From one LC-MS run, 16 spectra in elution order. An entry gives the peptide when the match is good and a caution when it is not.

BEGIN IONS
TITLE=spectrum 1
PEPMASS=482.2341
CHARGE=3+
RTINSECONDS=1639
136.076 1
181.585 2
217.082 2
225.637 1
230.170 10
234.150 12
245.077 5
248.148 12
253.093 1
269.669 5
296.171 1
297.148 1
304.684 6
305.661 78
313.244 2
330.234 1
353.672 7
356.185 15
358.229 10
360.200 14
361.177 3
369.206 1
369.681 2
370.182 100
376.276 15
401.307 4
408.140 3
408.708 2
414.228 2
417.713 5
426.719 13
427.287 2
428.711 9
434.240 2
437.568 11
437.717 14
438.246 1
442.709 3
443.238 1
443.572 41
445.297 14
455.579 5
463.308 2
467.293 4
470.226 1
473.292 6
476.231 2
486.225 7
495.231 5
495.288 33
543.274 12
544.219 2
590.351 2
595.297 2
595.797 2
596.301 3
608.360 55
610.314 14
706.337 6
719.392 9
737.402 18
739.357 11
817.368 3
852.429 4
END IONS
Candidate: (+229.16)-QHDEYS(+79.97)K(+229.16) (prob. 0.99)
Modified residues: a TMT 6/10/11-plex tag on the N-terminus, phosphorylation on S6 and a TMT 6/10/11-plex tag on K7; Monoisotopic mass: 1443.6801 Da; Mass error: +0.3 ppm; Intensity explained: 71%; Precursor neutral mass: 1443.680 Da
Peaks accounted for: 136.076 imm. Y; 217.082 int DE-CO; 230.170 tag ion; 245.077 int DE; 248.148 b2++; 253.093 int HD; 297.148 b3-NH3++; 304.684 y3-H3PO4++; 305.661 b3++; 330.234 a1; 353.672 y3++; 358.229 b1; 361.177 b4-H2O++; 369.206 y4-H3PO4++; 370.182 b4++; 376.276 y1; 408.140 int DEY; 426.719 y5-H3PO4++; 442.709 b5-H2O++; 445.297 y2-H3PO4; 467.293 a2; 476.231 prec-H2O+++; 486.225 b6-H3PO4++; 495.288 b2; 543.274 y2; 608.360 y3-H3PO4; 610.314 b3; 706.337 y3; 737.402 y4-H3PO4; 739.357 b4; 817.368 y4-H2O; 852.429 y5-H3PO4

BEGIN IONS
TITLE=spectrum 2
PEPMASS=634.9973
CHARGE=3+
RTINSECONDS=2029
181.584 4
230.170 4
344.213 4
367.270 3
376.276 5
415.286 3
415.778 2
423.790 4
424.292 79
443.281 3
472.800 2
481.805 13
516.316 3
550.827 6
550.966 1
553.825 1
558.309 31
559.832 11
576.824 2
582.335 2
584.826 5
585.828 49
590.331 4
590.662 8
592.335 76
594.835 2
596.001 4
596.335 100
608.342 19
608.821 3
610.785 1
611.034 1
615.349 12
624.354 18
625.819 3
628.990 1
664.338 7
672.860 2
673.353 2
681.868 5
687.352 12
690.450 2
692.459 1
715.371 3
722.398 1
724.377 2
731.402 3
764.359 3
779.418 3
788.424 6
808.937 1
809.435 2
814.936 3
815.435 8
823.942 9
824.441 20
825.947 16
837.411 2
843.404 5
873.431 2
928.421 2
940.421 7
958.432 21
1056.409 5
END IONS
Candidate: (+229.16)-NVDESS(+79.97)DNK(+229.16)K(+229.16) (prob. 0.80) or (+229.16)-NVDES(+79.97)SDNK(+229.16)K(+229.16) (prob. 0.15)
Precursor neutral mass: 1901.970 Da
Peaks accounted for (top candidate): 230.170 tag ion; 344.213 b1; 367.270 y2++; 376.276 y1; 415.286 a2; 415.778 y3-NH3++; 424.292 y3++; 443.281 b2; 472.800 y4-H2O++; 481.805 y4++; 516.316 y5-H3PO4++; 558.309 b3; 559.832 y6-H3PO4++; 608.821 y6++; 624.354 y7-H3PO4++; 628.990 prec-H2O+++; 664.338 y7-H2O++; 681.868 y8-H3PO4++; 687.352 b4; 715.371 b9-H3PO4++; 731.402 y9-H3PO4++; 764.359 b9++; 843.404 b6-H3PO4; 958.432 b7-H3PO4; 1056.409 b7

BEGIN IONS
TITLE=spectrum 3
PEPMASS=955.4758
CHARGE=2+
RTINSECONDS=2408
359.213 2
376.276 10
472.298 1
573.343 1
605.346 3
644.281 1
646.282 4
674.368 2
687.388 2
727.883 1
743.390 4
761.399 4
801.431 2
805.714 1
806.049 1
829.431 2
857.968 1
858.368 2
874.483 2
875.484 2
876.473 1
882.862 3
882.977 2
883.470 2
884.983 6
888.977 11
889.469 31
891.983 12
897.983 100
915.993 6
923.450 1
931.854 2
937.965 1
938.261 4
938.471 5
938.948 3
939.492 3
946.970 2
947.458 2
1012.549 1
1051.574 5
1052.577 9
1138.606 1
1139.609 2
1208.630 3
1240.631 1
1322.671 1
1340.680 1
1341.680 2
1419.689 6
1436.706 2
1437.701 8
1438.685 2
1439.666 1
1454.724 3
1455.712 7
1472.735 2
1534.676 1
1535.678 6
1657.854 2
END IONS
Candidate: (+229.16)-EITNNHLSS(+79.97)NDK(+229.16) (prob. 0.90)
Modified residues: a TMT 6/10/11-plex tag on the N-terminus, phosphorylation on S9 and a TMT 6/10/11-plex tag on K12; Monoisotopic mass: 1908.9348 Da; Mass error: +1.2 ppm; Intensity explained: 14%; Precursor neutral mass: 1908.937 Da
Peaks accounted for: 359.213 b1; 376.276 y1; 472.298 b2; 573.343 b3; 605.346 y3; 674.368 y4-H3PO4; 687.388 b4; 761.399 y5-H3PO4; 801.431 b5; 874.483 y6-H3PO4; 875.484 y6-H3PO4 13C; 946.970 prec-NH3++; 1051.574 b7; 1138.606 b8; 1340.680 y10-H3PO4; 1341.680 y10-H3PO4 13C; 1436.706 b11-H3PO4; 1534.676 b11

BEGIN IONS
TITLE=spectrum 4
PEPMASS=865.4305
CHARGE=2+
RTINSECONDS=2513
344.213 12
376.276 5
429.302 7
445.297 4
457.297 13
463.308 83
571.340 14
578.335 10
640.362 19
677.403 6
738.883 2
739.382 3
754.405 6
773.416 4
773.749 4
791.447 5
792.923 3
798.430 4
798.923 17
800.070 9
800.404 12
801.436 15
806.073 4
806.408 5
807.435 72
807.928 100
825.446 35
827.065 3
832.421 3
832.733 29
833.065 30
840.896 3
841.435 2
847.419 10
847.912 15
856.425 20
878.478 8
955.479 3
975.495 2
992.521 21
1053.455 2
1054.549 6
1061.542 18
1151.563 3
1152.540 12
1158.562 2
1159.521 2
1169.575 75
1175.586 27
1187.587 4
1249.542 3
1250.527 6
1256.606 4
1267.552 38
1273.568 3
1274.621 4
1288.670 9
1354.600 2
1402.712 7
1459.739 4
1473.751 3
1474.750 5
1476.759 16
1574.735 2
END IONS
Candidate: (+229.16)-NINS(+79.97)NSNVDSK(+229.16) (prob. 0.99)
Modified residues: a TMT 6/10/11-plex tag on the N-terminus, phosphorylation on S4 and a TMT 6/10/11-plex tag on K11; Monoisotopic mass: 1728.8449 Da; Mass error: +0.9 ppm; Intensity explained: 49%; Precursor neutral mass: 1728.846 Da
Peaks accounted for: 344.213 b1; 376.276 y1; 429.302 a2; 445.297 y2-H2O; 457.297 b2; 463.308 y2; 571.340 b3; 578.335 y3; 640.362 b4-H3PO4; 677.403 y4; 754.405 b5-H3PO4; 791.447 y5; 841.435 b6-H3PO4; 856.425 prec-H2O++; 878.478 y6; 955.479 b7-H3PO4; 975.495 y7-NH3; 992.521 y7; 1053.455 b7; 1054.549 b8-H3PO4; 1061.542 y8-H3PO4; 1159.521 y8; 1169.575 b9-H3PO4; 1175.586 y9-H3PO4; 1249.542 b9-H2O; 1250.527 b9-NH3; 1256.606 b10-H3PO4; 1267.552 b9; 1273.568 y9; 1288.670 y10-H3PO4

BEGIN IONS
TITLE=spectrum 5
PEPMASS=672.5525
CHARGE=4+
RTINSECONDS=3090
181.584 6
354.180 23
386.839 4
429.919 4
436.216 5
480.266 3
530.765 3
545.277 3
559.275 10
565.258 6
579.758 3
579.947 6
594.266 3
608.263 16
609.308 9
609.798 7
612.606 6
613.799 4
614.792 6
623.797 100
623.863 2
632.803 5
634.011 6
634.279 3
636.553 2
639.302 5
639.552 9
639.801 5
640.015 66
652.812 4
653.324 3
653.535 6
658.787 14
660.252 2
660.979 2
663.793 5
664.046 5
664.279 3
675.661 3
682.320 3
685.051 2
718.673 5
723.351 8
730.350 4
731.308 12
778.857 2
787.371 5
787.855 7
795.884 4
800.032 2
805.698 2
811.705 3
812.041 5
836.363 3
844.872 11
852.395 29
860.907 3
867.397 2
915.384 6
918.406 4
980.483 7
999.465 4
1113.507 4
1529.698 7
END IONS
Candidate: (+229.16)-SYENEFNLSTDRRNS(+79.97)ESSSR (prob. 0.98)
Modified residues: a TMT 6/10/11-plex tag on the N-terminus and phosphorylation on S15; Monoisotopic mass: 2686.1823 Da; Mass error: -0.5 ppm; Intensity explained: 26%; Precursor neutral mass: 2686.181 Da
Peaks accounted for: 386.839 y9+++; 436.216 y4; 480.266 b2; 530.765 y9-H3PO4++; 565.258 y5; 579.758 y9++; 609.308 b3; 612.606 y15+++; 634.279 y6-H3PO4; 682.320 y12-H3PO4++; 723.351 b4; 731.308 y12++; 787.855 y13++; 795.884 y14-H3PO4++; 836.363 y14-NH3++; 844.872 y14++; 852.395 b5; 918.406 y15++; 999.465 b6; 1113.507 b7; 1529.698 b11

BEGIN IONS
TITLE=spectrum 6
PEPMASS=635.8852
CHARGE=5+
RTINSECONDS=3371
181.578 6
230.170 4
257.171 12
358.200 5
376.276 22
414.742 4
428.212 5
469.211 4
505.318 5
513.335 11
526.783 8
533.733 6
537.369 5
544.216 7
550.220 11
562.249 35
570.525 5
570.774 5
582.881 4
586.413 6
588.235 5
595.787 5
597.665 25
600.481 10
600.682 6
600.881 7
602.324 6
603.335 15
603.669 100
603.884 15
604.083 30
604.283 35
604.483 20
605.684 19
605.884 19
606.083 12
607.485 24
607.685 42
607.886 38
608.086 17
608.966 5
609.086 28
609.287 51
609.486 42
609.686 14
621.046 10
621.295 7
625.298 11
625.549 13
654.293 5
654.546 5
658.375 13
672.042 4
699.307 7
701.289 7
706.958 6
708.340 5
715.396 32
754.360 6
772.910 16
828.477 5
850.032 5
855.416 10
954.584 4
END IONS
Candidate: (+229.16)-C(+57.02)GDHTHETS(+79.97)C(+57.02)HDNSSSLILSDHK(+229.16) (prob. 0.65) or (+229.16)-C(+57.02)GDHTHET(+79.97)SC(+57.02)HDNSSSLILSDHK(+229.16) (prob. 0.20)
Precursor neutral mass: 3174.390 Da
Peaks accounted for (top candidate): 230.170 tag ion; 257.171 y2++; 358.200 y4++; 376.276 y1; 414.742 y5++; 469.211 b6++; 513.335 y2; 533.733 b7++; 562.249 b3; 582.881 b12+++; 658.375 y10++; 699.307 b4; 715.396 y4; 772.910 y12++; 828.477 y5

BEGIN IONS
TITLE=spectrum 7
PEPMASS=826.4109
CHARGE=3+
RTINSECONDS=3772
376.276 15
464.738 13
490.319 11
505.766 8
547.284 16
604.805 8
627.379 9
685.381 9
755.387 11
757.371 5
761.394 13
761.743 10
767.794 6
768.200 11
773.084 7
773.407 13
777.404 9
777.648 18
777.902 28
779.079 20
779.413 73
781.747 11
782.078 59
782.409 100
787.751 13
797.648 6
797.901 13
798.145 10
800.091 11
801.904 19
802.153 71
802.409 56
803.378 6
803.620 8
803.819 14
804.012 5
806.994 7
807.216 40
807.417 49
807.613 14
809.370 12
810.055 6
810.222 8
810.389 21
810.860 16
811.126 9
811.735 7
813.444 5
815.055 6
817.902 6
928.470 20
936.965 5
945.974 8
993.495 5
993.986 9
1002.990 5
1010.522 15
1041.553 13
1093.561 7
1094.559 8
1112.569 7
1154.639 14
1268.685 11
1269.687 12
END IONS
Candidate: (+229.16)-NNNINEIINTS(+79.97)QGEHNK(+229.16) (prob. 0.98)
Modified residues: a TMT 6/10/11-plex tag on the N-terminus, phosphorylation on S11 and a TMT 6/10/11-plex tag on K17; Monoisotopic mass: 2476.2113 Da; Mass error: -0.2 ppm; Intensity explained: 13%; Precursor neutral mass: 2476.211 Da
Peaks accounted for: 376.276 y1; 490.319 y2; 505.766 y7-H3PO4++; 627.379 y3; 685.381 b4; 813.444 y5; 928.470 b6; 1010.522 y7-H3PO4; 1041.553 b7; 1154.639 b8; 1268.685 b9; 1269.687 b9 13C

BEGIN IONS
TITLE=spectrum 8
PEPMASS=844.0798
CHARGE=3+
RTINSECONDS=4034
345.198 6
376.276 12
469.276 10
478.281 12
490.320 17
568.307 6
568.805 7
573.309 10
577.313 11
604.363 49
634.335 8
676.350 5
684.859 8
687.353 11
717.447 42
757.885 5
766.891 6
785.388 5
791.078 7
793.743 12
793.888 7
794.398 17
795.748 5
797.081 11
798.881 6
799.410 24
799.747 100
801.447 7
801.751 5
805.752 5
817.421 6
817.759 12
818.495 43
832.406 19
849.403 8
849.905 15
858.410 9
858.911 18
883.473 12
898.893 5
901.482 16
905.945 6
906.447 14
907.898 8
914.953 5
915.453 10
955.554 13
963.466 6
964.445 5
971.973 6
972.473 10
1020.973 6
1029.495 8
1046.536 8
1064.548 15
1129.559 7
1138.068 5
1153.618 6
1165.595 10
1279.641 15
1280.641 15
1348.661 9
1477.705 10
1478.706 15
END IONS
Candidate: (+229.16)-DVENLTYTNS(+79.97)EHTLNNK(+229.16) (prob. 0.99)
Modified residues: a TMT 6/10/11-plex tag on the N-terminus, phosphorylation on S10 and a TMT 6/10/11-plex tag on K17; Monoisotopic mass: 2529.2154 Da; Mass error: +0.9 ppm; Intensity explained: 55%; Precursor neutral mass: 2529.218 Da
Peaks accounted for: 345.198 b1; 376.276 y1; 469.276 y6-H2O++; 478.281 y6++; 490.320 y2; 573.309 b3; 577.313 y8-H3PO4++; 604.363 y3; 634.335 y9-H3PO4++; 684.859 y10-H3PO4++; 687.353 b4; 717.447 y4; 818.495 y5; 858.410 b13-H3PO4++; 858.911 b13-H3PO4++ 13C; 883.473 b6-H2O; 901.482 b6; 914.953 b14-H3PO4++; 915.453 b14-H3PO4++ 13C; 955.554 y6; 971.973 b15-H3PO4++; 972.473 b15-H3PO4++ 13C; 1046.536 b7-H2O; 1064.548 b7; 1153.618 y8-H3PO4; 1165.595 b8; 1279.641 b9; 1280.641 b9 13C; 1348.661 b10-H3PO4; 1477.705 b11-H3PO4; 1478.706 b11-H3PO4 13C

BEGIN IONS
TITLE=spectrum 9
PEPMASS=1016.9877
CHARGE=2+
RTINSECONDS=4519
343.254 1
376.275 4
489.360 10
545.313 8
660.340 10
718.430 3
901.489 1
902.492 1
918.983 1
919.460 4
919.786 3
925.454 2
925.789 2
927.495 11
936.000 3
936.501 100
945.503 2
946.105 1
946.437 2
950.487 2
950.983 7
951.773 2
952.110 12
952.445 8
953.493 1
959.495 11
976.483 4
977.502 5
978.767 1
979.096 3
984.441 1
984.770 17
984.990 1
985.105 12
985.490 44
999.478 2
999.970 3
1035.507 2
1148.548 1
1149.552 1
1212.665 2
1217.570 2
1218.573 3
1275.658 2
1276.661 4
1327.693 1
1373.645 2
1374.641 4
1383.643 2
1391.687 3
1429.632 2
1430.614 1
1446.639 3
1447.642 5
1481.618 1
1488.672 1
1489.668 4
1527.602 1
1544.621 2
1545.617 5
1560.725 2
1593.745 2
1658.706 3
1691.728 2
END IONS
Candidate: (+229.16)-ISDDM(+15.99)LNNS(+79.97)NDIK(+229.16) (prob. 0.90)
Modified residues: a TMT 6/10/11-plex tag on the N-terminus, oxidation on M5, phosphorylation on S9 and a TMT 6/10/11-plex tag on K13; Monoisotopic mass: 2031.9590 Da; Mass error: +0.9 ppm; Intensity explained: 15%; Precursor neutral mass: 2031.961 Da
Peaks accounted for: 343.254 b1; 376.275 y1; 489.360 y2; 545.313 b3; 660.340 b4; 718.430 y4; 901.489 y6-H3PO4; 902.492 y6-H3PO4 13C; 984.990 prec-CH4SO++; 999.478 y6; 1148.548 b8; 1149.552 b8 13C; 1217.570 b9-H3PO4; 1275.658 y9-H3PO4; 1373.645 y9; 1446.639 b11-H3PO4; 1488.672 y10; 1527.602 b11-NH3; 1544.621 b11

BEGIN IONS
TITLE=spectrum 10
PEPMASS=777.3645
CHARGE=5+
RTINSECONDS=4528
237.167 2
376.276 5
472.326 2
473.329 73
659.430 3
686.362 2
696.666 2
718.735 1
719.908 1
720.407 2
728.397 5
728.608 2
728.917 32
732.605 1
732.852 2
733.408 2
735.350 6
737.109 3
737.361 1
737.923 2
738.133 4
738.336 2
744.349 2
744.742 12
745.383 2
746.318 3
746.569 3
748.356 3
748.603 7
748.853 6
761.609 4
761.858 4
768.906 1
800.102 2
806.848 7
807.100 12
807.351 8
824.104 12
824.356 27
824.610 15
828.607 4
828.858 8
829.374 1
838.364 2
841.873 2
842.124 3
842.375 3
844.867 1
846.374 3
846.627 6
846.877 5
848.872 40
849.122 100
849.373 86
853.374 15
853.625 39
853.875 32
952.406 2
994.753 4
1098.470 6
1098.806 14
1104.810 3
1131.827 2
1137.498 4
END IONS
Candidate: (+229.16)-NRNQDDRTEHQVDDNNDS(+79.97)DYLQIESVPK(+229.16) (prob. 0.45) or (+229.16)-NRNQDDRTEHQVDDNNDSDYLQIES(+79.97)VPK(+229.16) (prob. 0.05)
Precursor neutral mass: 3881.786 Da
Peaks accounted for (top candidate): 237.167 y2++; 376.276 y1; 472.326 a2; 473.329 y2; 659.430 y4; 748.356 b10++; 842.375 y19+++; 994.753 b22+++; 1137.498 b26+++

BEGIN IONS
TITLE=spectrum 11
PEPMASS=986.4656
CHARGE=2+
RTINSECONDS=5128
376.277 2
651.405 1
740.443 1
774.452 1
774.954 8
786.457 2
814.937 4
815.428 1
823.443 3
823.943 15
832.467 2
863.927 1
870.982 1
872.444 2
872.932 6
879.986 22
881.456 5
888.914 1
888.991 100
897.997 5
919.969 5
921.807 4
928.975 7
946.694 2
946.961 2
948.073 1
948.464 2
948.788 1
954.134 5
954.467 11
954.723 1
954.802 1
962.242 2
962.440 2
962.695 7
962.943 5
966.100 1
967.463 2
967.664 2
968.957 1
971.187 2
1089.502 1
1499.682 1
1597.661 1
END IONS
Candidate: (+42.01)-ADSIK(+229.16)SS(+79.97)NS(+79.97)FQK(+229.16) (prob. 0.30) or (+42.01)-ADSIK(+229.16)S(+79.97)SNS(+79.97)FQK(+229.16) (prob. 0.30) or (+42.01)-ADSIK(+229.16)S(+79.97)S(+79.97)NSFQK(+229.16) (prob. 0.25)
Precursor neutral mass: 1970.917 Da
Peaks accounted for (top candidate): 376.277 y1; 651.405 y3; 786.457 b5; 823.443 y10-H3PO4++; 863.927 y10-NH3++; 872.444 y10++

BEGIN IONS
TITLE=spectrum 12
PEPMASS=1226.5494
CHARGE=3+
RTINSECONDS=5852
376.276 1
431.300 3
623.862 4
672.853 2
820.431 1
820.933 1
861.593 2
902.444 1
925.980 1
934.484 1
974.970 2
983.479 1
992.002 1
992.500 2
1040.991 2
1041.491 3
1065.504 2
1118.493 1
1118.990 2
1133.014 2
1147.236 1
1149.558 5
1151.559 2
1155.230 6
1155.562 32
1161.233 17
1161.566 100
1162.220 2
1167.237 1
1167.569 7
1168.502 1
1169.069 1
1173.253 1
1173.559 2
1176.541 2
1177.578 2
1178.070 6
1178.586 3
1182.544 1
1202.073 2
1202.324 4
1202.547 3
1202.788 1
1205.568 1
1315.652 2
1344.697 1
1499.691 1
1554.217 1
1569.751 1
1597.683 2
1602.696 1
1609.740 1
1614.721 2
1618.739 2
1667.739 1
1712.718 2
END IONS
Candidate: (+229.16)-DESNLNYLHS(+79.97)DDEVFMDNS(+79.97)SDQK(+229.16)K(+229.16) (prob. 0.50) or (+229.16)-DESNLNYLHS(+79.97)DDEVFMDNSS(+79.97)DQK(+229.16)K(+229.16) (prob. 0.40)
Precursor neutral mass: 3676.626 Da
Peaks accounted for (top candidate): 376.276 y1; 431.300 y3++; 623.862 y7-H3PO4++; 672.853 y7++; 820.431 y10-H3PO4++; 820.933 y10-H3PO4++ 13C; 861.593 y3; 902.444 b6; 934.484 y12-H3PO4++; 974.970 y12-NH3++; 983.479 y12++; 992.002 y13-H3PO4++; 992.500 y13-H3PO4++ 13C; 1040.991 y13++; 1041.491 y13++ 13C; 1065.504 b7; 1118.493 b17-H3PO4++; 1118.990 b17-H3PO4++ 13C; 1133.014 y15-H3PO4++; 1161.566 b8-NH3; 1178.586 b8; 1315.652 b9; 1344.697 y7; 1499.691 b11-H3PO4; 1597.683 b11; 1602.696 y22++; 1614.721 b12-H3PO4; 1712.718 b12

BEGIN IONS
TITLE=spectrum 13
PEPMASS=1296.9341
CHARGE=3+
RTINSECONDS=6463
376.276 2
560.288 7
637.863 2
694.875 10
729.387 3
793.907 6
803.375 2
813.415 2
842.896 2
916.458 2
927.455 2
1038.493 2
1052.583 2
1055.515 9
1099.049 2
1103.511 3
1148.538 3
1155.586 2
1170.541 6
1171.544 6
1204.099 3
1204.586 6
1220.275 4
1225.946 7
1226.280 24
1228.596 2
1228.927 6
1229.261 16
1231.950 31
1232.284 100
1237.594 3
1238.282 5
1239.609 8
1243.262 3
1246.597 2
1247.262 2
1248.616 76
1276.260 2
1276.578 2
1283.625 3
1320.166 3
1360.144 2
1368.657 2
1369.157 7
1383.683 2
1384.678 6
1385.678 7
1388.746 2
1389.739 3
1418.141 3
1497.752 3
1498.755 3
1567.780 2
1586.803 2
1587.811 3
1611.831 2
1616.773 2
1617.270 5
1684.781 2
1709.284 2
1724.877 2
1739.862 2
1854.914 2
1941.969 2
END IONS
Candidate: (+229.16)-QSDNEIK(+229.16)DS(+79.97)EPS(+79.97)SENLLTLDQNNYC(+57.02)K(+229.16) (prob. 0.60) or (+229.16)-QSDNEIK(+229.16)DS(+79.97)EPSS(+79.97)ENLLTLDQNNYC(+57.02)K(+229.16) (prob. 0.40)
Precursor neutral mass: 3887.780 Da
Peaks accounted for (top candidate): 376.276 y1; 560.288 b3; 694.875 b8++; 729.387 b9-H3PO4++; 793.907 b10-H3PO4++; 803.375 b5; 813.415 y4; 842.896 b10++; 916.458 b6; 927.455 y5; 1038.493 y6-NH3; 1055.515 y6; 1170.541 y7; 1171.544 y7 13C; 1283.625 y8; 1360.144 b19++; 1368.657 b20-H3PO4++; 1369.157 b20-H3PO4++ 13C; 1384.678 y9; 1385.678 y9 13C; 1388.746 b8; 1389.739 b8 13C; 1497.752 y10; 1498.755 y10 13C; 1586.803 b10-H3PO4; 1587.811 b10-H3PO4 13C; 1684.781 b10; 1724.877 y12

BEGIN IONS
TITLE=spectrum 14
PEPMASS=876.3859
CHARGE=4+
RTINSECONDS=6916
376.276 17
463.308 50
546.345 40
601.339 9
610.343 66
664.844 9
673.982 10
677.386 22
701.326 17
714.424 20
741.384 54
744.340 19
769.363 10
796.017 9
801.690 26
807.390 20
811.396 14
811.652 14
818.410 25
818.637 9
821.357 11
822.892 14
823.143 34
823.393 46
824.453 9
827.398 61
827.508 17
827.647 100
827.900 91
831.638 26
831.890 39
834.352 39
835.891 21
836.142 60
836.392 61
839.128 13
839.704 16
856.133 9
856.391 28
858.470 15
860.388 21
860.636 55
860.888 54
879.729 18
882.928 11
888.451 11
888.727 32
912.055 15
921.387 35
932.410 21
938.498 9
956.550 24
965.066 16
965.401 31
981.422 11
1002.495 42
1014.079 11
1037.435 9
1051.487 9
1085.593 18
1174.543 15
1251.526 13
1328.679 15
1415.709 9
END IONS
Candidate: (+229.16)-LEEIIEENESHT(+79.97)ERT(+79.97)EGDNFMM(+15.99)SK(+229.16) (prob. 0.80) or (+229.16)-LEEIIEENES(+79.97)HTERT(+79.97)EGDNFMM(+15.99)SK(+229.16) (prob. 0.15)
Precursor neutral mass: 3501.514 Da
Peaks accounted for (top candidate): 376.276 y1; 463.308 y2; 546.345 y3-CH4SO; 601.339 b3; 610.343 y3; 677.386 y4-CH4SO; 714.424 b4; 741.384 y4; 818.410 b12-H3PO4++; 824.453 y5-CH4SO; 827.508 b5; 834.352 b18+++; 836.392 y12-H3PO4++; 860.388 prec-CH4SO++++; 860.636 prec-CH4SO++++ 13C; 860.888 prec-CH4SO++++ 13C2; 882.928 b13-H3PO4++; 888.451 y5; 921.387 b20+++; 938.498 y6-CH4SO; 956.550 b6; 965.066 b21+++; 965.401 b21+++ 13C; 1002.495 y6; 1014.079 b22+++; 1051.487 b15-H3PO4++; 1085.593 b7; 1174.543 y8; 1328.679 b9; 1415.709 b10

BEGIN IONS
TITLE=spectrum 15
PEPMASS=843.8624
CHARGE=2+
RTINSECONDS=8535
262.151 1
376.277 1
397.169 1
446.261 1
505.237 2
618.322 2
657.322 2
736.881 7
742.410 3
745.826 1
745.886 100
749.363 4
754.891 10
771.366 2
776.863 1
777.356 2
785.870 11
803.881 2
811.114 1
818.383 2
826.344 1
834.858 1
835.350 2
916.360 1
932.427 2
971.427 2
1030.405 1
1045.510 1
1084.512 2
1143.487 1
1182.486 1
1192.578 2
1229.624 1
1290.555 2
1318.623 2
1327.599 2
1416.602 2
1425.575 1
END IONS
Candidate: (+229.16)-S(+79.97)FLNS(+79.97)MLNESR (prob. 0.99)
Modified residues: a TMT 6/10/11-plex tag on the N-terminus, phosphorylation on S1 and phosphorylation on S5; Monoisotopic mass: 1685.7088 Da; Mass error: +0.8 ppm; Intensity explained: 22%; Precursor neutral mass: 1685.710 Da
Peaks accounted for: 262.151 y2; 397.169 b1; 446.261 b2-H3PO4; 505.237 y4; 618.322 y5; 657.322 b3; 749.363 y6; 771.366 b4; 818.383 y7-H3PO4; 834.858 prec-H2O++; 835.350 prec-NH3++; 916.360 y7; 932.427 y8-H3PO4; 971.427 b6-H3PO4; 1030.405 y8; 1045.510 y9-H3PO4; 1084.512 b7-H3PO4; 1143.487 y9; 1182.486 b7; 1192.578 y10-H3PO4; 1290.555 y10; 1327.599 b9-H3PO4; 1425.575 b9

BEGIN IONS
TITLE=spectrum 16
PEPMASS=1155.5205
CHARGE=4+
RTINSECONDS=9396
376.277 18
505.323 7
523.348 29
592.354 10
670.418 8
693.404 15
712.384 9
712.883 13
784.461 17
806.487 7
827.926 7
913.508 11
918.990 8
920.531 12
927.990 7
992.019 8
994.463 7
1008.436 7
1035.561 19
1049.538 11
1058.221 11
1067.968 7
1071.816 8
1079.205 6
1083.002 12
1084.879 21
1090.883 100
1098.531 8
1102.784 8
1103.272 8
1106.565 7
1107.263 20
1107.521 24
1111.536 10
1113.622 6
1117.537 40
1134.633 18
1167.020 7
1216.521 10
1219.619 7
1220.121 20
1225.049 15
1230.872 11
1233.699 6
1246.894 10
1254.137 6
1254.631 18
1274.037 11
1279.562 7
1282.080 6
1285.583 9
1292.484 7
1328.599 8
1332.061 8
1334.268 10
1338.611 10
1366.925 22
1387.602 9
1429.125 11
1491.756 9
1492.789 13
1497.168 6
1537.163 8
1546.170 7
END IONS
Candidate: (+229.16)-LNRNTHTELDETSIQNNLDS(+79.97)PYDDDS(+79.97)ESLENFFK(+229.16) (prob. 0.60) or (+229.16)-LNRNTHTELDETS(+79.97)IQNNLDS(+79.97)PYDDDSESLENFFK(+229.16) (prob. 0.05)
Precursor neutral mass: 4618.053 Da
Peaks accounted for (top candidate): 376.277 y1; 523.348 y2; 670.418 y3; 712.384 b10++; 712.883 b10++ 13C; 784.461 y4; 913.508 y5; 1113.622 y7; 1219.619 b19++; 1220.121 b19++ 13C; 1254.137 b20-H3PO4++; 1254.631 b20-H3PO4++ 13C

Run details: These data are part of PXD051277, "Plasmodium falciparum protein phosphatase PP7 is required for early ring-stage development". The sample derives from Plasmodium falciparum 3D7. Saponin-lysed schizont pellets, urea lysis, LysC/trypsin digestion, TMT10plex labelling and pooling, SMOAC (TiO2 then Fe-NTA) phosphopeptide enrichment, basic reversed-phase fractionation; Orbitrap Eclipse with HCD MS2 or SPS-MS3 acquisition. The peptides result from digestion with trypsin. Mass spectrometer Orbitrap Eclipse, fragmentation CID.